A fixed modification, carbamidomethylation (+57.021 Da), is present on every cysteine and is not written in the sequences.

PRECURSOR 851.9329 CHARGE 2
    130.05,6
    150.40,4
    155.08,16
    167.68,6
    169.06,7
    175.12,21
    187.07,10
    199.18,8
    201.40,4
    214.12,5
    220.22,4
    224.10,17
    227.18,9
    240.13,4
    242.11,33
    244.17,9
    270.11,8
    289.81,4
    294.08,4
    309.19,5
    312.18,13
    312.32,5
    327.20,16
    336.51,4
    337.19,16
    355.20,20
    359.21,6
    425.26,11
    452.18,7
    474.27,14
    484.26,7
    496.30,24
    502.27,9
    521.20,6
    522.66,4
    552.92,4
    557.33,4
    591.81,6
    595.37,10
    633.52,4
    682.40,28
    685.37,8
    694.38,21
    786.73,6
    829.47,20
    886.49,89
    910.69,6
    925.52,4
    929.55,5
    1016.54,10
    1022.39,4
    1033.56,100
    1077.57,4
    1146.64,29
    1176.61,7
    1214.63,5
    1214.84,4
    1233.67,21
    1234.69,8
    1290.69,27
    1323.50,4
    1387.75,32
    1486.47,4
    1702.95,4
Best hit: EGEPGSLFGFSVALHR (prob. 99%)
From protein: Integrin alpha-7 (ITGA7, Q13683)
Protein positions: 45-60
Protein's organism: Homo sapiens
Measured neutral mass: 1701.851 Da
Ion assignments:
* 155.08 = int PG
* 169.06 = b2-H2O
* 175.12 = y1
* 187.07 = b2
* 224.10 = int PGS-H2O
* 242.11 = int PGS
* 312.18 = y2
* 355.20 = int PGSL
* 425.26 = y3
* 452.18 = b5-H2O
* 496.30 = y4
* 502.27 = int PGSLF
* 595.37 = y5
* 682.40 = y6
* 685.37 = y13-H2O^2+
* 694.38 = y13^2+
* 829.47 = y7
* 886.49 = y8
* 1016.54 = y9-NH3
* 1033.56 = y9
* 1146.64 = y10
* 1233.67 = y11
* 1290.69 = y12
* 1387.75 = y13

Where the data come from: Sample species: Homo sapiens. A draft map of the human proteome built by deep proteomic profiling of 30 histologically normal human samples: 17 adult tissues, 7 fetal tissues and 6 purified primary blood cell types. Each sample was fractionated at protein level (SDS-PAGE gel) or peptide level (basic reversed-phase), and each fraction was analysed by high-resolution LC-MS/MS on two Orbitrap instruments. Sample details: clinical group: histologically normal; time: adult; material: colon; extract: basic reversed-phase peptide fractionation; method: basic reversed-phase fractionation, LTQ Orbitrap Elite; fraction: 02. Digestion was done with trypsin. The peptide ions were fragmented by HCD.